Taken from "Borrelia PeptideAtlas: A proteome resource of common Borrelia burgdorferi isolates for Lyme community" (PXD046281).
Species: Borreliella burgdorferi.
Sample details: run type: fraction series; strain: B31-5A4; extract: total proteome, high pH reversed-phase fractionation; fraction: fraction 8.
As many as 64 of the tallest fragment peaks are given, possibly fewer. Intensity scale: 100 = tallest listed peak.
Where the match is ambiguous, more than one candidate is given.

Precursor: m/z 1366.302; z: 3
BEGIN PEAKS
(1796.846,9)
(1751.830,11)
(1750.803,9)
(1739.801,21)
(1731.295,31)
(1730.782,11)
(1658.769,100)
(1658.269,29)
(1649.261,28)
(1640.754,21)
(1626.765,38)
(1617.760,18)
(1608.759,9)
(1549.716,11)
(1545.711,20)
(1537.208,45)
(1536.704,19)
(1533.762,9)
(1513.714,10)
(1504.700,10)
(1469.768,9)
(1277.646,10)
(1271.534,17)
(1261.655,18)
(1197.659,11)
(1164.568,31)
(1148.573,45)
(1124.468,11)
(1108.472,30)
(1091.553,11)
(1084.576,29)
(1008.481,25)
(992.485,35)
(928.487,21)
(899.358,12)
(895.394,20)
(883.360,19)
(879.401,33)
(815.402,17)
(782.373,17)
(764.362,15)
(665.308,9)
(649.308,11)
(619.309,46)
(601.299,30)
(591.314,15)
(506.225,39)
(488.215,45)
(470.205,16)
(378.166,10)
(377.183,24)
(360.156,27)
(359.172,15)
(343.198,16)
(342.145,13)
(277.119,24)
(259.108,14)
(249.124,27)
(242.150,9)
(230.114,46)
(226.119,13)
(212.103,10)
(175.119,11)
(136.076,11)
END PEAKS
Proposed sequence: none found
Measured neutral mass: 4095.884 Da